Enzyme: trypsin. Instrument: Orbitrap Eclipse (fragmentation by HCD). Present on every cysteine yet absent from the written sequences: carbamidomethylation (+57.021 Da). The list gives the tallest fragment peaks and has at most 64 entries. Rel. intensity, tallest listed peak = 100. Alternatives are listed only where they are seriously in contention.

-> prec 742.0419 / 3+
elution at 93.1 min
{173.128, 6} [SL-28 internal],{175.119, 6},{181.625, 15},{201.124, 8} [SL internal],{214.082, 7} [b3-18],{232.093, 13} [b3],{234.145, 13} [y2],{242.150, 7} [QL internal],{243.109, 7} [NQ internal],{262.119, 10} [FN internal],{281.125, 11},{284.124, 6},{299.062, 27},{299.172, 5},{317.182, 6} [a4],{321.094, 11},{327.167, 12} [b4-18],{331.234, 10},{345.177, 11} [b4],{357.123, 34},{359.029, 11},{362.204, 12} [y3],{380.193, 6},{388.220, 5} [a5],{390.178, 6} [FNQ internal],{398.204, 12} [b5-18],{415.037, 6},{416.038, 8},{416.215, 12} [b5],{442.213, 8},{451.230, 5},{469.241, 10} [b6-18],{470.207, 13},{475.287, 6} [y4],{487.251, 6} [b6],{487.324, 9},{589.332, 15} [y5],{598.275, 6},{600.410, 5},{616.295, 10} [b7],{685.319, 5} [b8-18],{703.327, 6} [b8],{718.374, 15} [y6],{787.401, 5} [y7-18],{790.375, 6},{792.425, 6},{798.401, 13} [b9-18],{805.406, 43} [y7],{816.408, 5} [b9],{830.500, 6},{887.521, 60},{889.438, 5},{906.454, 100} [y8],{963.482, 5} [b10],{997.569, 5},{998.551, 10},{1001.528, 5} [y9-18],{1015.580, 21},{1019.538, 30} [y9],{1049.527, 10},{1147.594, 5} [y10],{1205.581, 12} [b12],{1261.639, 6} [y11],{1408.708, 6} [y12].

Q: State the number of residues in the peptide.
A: Residues: 21.

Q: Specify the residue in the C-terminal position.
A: K, that is, lysine.

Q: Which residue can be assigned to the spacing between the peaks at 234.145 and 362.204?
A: For a gap of 128.059, the match is glutamine (Q), with residue mass 128.059.

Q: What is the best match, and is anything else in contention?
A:
- SGSLAAESIFNQLTSENLQSK 0.99

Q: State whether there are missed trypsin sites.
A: None.